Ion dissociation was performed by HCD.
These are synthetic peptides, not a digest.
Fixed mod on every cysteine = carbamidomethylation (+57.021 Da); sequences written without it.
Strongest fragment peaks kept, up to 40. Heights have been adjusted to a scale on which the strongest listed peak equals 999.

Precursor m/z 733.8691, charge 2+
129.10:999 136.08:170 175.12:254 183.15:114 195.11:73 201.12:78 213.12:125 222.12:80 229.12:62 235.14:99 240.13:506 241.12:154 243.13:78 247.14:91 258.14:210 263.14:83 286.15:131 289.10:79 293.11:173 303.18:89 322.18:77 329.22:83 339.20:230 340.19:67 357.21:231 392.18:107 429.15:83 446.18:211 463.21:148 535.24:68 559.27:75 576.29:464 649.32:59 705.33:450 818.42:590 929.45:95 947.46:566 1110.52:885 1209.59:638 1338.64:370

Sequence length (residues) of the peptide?
11 residues.

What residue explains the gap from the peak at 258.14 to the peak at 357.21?
It works out to 99.07, which fits valine (V) (residue mass 99.07).

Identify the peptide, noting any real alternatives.
#1 KEVYEIELCQR	0.99

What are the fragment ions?
y1 +R 175.12
y2 +Q 303.18
y3 +C 463.21
y4 +L 576.29
y5 +E 705.33
y6 +I 818.42
y7 +E 947.46
y8 +Y 1110.52
y9 +V 1209.59
y10 +E 1338.64
b2 +KE 258.14
b3 +V 357.21
b5 +YE 649.32
y2-NH3 286.15
y3-NH3 446.18
y4-NH3 559.27
y7-H2O 929.45
b2-H2O 240.13
b2-NH3 241.12
b3-H2O 339.20
b3-NH3 340.19
a3 329.22
int(EV-CO) 201.12
int(EV) 229.12
int(VY-CO) 235.14
int(EI) 243.13
int(VY) 263.14
int(CQ) 289.10
int(YE) 293.11
int(EVY) 392.18
int(YEIE) 535.24
Imm-Y 136.08

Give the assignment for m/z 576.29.
m/z 576.29 represents y4, namely the last 4 residues (LCQR), charge 1+.